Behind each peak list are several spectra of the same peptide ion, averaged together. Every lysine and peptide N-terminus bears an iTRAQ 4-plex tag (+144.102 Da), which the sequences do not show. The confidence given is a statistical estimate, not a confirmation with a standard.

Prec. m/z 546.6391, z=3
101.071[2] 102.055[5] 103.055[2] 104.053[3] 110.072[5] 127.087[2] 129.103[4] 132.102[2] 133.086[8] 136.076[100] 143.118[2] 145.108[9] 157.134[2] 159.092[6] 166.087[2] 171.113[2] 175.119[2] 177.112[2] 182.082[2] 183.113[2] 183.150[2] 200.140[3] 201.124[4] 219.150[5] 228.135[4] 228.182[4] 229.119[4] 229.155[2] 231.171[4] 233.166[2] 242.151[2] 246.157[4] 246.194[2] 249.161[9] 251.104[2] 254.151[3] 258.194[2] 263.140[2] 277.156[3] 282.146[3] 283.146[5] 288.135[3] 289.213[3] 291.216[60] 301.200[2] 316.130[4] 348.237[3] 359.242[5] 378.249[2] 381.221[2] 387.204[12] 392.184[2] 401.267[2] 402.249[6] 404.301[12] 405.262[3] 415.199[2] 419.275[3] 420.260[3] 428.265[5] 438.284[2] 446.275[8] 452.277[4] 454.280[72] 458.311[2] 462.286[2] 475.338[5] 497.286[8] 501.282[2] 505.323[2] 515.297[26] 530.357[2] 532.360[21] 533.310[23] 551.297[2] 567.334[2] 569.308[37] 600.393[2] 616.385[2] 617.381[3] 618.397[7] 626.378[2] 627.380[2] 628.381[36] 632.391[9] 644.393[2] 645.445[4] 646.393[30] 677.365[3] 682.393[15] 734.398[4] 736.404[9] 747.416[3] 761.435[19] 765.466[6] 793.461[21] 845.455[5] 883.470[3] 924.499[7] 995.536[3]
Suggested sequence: TLSSLFYLDYK
Match confidence: 99%
Modified residues: only the fixed ones
Chemical formula: C73[13C]6H120N14[15N]2O21
Monoisotopic mass: 1636.8956 Da
Matched intensity: 63%
Backbone bonds with an ion: 10 of 10
Stretches of unproven order: none
Peak assignments: y1 (291.216), y2 (454.280), y3 (569.308), y4 (682.393), y5 (845.455), b1 (246.157), b2 (359.242), b3 (446.275), b4 (533.310), b5 (646.393), b6 (793.461), y3-H2O (551.297), b3-H2O (428.265), b4-H2O (515.297), b5-H2O (628.381), a5 (618.397), a6 (765.466), internal-LS-H2O (183.113), internal-LS (201.124), internal-LD (229.119), internal-YL-CO (249.161), internal-YL (277.156), internal-YLD (392.184), Imm-Y (136.076), cleaved tag (145.108)

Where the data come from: The sample derives from Plasmodium falciparum. Acquired with HCD fragmentation.